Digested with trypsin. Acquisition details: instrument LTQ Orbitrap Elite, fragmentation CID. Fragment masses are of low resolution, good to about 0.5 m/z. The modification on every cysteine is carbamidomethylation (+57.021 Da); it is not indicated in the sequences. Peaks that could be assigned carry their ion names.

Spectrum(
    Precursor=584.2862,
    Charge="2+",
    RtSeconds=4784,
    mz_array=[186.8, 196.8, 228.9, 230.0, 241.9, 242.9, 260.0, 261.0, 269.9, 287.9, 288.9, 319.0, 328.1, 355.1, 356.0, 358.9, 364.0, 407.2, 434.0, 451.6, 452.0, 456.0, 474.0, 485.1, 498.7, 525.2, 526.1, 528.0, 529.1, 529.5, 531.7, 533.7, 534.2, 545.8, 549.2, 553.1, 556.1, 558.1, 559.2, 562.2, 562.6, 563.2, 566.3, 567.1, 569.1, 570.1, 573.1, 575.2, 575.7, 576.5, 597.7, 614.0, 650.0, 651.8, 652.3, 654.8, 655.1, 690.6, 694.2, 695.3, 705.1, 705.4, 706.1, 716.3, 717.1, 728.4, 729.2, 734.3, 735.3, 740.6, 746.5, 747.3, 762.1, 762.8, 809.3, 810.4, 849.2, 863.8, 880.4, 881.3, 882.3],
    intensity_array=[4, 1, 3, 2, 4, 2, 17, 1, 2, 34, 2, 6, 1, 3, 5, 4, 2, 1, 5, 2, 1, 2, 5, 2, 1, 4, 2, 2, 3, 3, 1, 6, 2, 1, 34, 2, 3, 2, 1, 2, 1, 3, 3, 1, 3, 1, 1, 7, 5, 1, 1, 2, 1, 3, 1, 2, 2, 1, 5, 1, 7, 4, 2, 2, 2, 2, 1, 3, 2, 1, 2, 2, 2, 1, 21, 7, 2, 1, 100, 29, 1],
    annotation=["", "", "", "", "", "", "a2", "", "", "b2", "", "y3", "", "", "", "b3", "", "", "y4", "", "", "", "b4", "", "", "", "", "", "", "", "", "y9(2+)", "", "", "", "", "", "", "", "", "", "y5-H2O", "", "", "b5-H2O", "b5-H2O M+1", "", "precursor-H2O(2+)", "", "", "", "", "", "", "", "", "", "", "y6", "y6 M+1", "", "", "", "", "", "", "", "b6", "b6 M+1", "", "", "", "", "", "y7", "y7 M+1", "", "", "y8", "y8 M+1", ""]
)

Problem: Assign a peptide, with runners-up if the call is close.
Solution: TWADLFDTAK (99%)

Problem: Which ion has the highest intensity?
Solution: The peak at m/z 880.4 is the ion y8, which here means the last 8 residues (ADLFDTAK), charge 1+.